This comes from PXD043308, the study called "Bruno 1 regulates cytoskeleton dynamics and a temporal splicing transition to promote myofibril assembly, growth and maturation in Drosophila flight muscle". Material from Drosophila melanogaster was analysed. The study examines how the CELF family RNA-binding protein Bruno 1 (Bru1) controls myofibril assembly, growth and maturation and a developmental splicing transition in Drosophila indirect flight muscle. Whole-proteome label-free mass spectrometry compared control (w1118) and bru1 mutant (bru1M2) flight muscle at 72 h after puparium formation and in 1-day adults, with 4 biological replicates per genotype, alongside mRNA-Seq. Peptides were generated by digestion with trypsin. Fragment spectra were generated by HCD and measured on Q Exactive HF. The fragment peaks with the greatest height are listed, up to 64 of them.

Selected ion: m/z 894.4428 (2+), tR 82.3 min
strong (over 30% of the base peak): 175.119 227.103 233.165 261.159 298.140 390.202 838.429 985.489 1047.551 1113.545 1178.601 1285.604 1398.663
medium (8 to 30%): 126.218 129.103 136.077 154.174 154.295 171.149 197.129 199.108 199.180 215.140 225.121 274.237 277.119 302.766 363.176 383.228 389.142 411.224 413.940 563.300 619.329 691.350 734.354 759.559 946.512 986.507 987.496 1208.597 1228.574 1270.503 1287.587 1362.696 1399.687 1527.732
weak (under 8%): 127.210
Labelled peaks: 175.12 -> y1 +R, 363.18 -> y3 +GM, 563.30 -> y5 +SL, 691.35 -> y6 +Q, 838.43 -> y7 +F, 985.49 -> y8 +F, 1113.55 -> y9 +Q, 1228.57 -> y10 +D, 1285.60 -> y11 +G, 1398.66 -> y12 +L, 1527.73 -> y13 +E, 261.16 -> b2 +LF, 390.20 -> b3 +E, 233.17 -> a2, 277.12 -> int(FE)
Candidate peptides:
* LFELGDQFFQSLGMR	99%
PTMs: none
Formula: C82H122N20O23S
Share of listed intensity explained: 55%
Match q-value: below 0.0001
Protein match: Angiotensin-converting enzyme-related protein (Acer, Q9VLJ6)
Residues: 308-322
Residues the ladder does not order: L1-F2, S11-L12, G13-M14
Another precursor seems to contribute: VVPEAIMTVIDEELTK (2+), giving 619.33 -> y5, 734.35 -> y6, 946.51 -> y8, 1047.55 -> y9, 1178.60 -> y10